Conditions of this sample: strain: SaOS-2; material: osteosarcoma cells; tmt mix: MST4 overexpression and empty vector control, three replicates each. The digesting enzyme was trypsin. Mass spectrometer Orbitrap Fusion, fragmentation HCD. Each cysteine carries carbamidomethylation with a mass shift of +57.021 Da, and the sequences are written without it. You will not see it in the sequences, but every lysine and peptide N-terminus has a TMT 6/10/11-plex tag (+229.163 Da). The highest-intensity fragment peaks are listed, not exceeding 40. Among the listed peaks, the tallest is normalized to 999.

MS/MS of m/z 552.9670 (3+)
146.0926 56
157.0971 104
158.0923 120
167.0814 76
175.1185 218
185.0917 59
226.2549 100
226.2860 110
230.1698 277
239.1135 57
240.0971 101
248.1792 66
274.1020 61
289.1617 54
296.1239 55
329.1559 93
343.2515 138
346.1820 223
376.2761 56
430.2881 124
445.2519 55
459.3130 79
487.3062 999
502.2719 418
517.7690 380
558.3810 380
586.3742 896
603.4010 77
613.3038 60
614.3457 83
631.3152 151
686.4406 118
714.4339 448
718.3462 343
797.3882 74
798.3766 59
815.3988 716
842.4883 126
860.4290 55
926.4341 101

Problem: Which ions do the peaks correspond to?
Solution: 175.1185 [y1], 289.1617 [y3], 346.1820 [y4], 445.2519 [y5], 502.2719 [y6], 631.3152 [y7], 718.3462 [y8], 815.3988 [y9], 343.2515 [b1], 430.2881 [b2], 487.3062 [b3], 586.3742 [b4], 714.4339 [b5], 842.4883 [b6], 158.0923 [y1-NH3], 329.1559 [y4-NH3], 613.3038 [y7-H2O], 797.3882 [y9-H2O], 798.3766 [y9-NH3], 926.4341 [y10-NH3], 459.3130 [a3], 558.3810 [a4], 686.4406 [a5], 157.0971 [int GV], 167.0814 [int PS-H2O], 185.0917 [int PS], 274.1020 [int SEG], 230.1698 [intact tag]

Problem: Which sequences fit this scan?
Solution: {"LSGVQQPSEGVGGGR": "confident"}

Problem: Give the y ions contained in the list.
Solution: y1, y3, y4, y5, y6, y7, y8 and y9.

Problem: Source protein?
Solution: Conserved oligomeric Golgi complex subunit 4 (COG4, Q9H9E3), residues 10 to 24.

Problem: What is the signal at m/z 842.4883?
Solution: At m/z 842.4883 the ion is b6, which denotes the first 6 residues (LSGVQQ), charge 1+.